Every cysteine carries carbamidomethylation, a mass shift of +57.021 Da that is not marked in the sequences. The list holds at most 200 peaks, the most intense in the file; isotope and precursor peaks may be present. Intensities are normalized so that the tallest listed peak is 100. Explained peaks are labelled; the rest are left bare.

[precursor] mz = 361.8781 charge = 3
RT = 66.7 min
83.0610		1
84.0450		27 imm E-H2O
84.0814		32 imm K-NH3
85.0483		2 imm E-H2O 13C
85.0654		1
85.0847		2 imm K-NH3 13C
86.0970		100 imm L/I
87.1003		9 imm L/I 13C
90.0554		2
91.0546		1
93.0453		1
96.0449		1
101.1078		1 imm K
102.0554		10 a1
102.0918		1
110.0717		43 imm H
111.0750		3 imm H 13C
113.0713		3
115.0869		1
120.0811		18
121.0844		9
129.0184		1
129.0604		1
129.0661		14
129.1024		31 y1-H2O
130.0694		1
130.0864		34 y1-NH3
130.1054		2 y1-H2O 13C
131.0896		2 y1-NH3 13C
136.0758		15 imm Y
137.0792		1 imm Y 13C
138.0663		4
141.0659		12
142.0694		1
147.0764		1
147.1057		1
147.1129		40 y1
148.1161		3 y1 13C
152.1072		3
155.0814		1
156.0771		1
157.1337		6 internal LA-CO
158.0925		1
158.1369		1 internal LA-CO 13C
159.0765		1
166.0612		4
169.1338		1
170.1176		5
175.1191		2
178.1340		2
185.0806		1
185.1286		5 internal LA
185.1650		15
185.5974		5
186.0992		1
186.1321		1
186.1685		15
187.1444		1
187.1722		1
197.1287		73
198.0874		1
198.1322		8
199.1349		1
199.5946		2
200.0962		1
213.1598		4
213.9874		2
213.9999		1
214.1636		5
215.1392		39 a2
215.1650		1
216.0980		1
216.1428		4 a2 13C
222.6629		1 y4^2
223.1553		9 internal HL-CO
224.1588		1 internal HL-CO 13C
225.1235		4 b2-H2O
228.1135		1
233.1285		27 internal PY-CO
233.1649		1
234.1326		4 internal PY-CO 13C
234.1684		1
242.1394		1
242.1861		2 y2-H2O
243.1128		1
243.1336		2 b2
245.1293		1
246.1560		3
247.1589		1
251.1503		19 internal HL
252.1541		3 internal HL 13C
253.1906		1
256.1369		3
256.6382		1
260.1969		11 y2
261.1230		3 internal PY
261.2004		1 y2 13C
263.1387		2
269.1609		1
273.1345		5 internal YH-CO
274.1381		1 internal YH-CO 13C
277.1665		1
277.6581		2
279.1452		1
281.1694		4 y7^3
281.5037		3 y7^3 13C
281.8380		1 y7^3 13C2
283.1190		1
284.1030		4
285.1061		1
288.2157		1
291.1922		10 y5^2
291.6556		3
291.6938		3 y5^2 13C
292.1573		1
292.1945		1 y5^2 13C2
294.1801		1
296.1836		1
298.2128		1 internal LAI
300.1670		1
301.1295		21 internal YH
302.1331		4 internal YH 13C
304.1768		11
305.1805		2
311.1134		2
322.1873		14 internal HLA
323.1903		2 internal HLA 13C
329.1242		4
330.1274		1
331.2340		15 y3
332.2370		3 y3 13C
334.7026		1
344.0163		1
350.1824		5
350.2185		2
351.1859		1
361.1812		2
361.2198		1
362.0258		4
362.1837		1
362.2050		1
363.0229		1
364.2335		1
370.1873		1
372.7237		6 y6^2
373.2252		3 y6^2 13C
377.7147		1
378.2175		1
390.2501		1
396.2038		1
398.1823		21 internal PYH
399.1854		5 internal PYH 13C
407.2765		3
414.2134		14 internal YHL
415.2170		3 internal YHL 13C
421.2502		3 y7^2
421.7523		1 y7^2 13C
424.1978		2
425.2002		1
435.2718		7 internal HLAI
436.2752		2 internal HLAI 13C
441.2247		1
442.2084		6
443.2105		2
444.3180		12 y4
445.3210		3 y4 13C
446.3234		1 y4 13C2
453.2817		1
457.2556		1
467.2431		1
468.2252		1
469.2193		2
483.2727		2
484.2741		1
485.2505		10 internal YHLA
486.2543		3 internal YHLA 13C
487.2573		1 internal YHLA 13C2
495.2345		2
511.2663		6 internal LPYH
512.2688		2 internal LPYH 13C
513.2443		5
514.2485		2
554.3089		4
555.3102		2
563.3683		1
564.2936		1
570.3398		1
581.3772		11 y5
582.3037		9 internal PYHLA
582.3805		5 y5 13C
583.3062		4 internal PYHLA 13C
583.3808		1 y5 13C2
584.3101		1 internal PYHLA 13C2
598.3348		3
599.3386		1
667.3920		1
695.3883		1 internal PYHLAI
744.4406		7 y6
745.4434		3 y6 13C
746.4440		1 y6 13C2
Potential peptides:
#1 ELPYHLAIK (confidence 0.99)
Modifications: none | Chemical formula: C52H82N12O13 | Calculated mass: 1082.6124 Da | Precursor mass error: +0.0 ppm | Intensity explained: 68% | Bond coverage: 7 of 8 | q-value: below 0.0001 | Protein match: Probable uridylyltransferase SAV2171 (SAV2171, Q99S95) | Location: 318-326 | Taxon: Staphylococcus aureus

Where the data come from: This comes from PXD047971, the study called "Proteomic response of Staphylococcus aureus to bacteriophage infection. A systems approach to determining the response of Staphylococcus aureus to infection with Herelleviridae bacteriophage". Taxonomy: Staphylococcus aureus. Sample details: strain: SA191REV (sequence type 239); material: cells; medium: LB. Digestion protease: trypsin. Spectra were acquired on Q Exactive HF.